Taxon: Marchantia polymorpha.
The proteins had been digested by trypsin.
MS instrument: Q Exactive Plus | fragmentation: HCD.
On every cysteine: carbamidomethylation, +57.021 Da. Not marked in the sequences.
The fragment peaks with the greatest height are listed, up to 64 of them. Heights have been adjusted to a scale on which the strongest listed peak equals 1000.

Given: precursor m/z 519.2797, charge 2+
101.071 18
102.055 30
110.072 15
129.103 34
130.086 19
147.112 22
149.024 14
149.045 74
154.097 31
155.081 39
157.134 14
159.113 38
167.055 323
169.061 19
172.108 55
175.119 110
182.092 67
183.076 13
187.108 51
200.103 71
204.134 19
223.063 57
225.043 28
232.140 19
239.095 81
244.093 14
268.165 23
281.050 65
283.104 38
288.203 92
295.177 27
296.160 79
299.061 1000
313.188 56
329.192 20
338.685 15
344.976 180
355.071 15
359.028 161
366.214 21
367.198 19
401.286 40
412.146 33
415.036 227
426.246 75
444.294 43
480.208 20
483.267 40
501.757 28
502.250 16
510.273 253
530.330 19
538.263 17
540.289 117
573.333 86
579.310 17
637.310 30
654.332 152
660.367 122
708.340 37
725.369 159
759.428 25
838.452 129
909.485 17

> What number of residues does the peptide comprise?
It has 11 residues.

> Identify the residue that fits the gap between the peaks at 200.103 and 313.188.
The gap amounts to 113.085; the matching residue is leucine or isoleucine (L/I) at residue mass 113.084.

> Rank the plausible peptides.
{"QALANGGPPGR": "near certain, 99%"}

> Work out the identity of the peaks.
101.071: a1
172.108: a2
175.119: y1
182.092: b2-H2O
183.076: b2-NH3
200.103: b2
232.140: y2
295.177: b3-H2O
296.160: b3-NH3
313.188: b3
329.192: y3
366.214: b4-H2O
367.198: b4-NH3
426.246: y4
483.267: y5
510.273: parent-H2O++
538.263: b6-NH3
540.289: y6
637.310: y7-NH3
654.332: y7
708.340: y8-NH3
725.369: y8
838.452: y9
909.485: y10

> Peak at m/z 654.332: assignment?
The ion y7 gives the peak at m/z 654.332; it corresponds to the last 7 residues (NGGPPGR), charge 1+.